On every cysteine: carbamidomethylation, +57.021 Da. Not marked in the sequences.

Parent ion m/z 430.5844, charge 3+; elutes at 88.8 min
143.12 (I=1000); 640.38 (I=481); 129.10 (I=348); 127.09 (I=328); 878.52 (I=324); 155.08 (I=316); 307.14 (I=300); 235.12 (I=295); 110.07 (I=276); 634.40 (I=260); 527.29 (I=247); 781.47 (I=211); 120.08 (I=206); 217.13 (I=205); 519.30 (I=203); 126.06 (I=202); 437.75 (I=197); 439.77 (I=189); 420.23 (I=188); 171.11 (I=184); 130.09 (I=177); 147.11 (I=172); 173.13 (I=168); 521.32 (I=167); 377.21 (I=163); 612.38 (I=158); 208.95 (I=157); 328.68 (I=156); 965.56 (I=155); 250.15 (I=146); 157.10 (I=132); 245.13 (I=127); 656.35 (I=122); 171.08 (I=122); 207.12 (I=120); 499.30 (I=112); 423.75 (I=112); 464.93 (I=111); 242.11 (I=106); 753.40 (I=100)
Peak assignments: 147.11: y1 | 521.32: y4 | 634.40: y5 | 781.47: y6 | 878.52: y7 | 439.77: y7^2+ | 965.56: y8 | 171.11: b2 | 129.10: y1-H2O | 130.09: y1-NH3 | 217.13: y3-NH3^2+ | 143.12: a2 | 242.11: GPS internal | 120.08: F immonium
Possible peptides: {"AVGPSPFLARFK": "very strong, 99%"}
Modified residues: none
Calculated monoisotopic mass: 1288.7292 Da
Precursor error: +1.7 ppm
Bond coverage: 7 of 11
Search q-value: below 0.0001
Protein's organism: Mus musculus
Precursor neutral mass: 1288.731 Da

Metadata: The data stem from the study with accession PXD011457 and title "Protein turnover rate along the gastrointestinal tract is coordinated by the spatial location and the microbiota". The sample was obtained from Mus musculus. The sample: fraction: SAX fraction pH 11. The protease used was trypsin. The fragments were produced by HCD.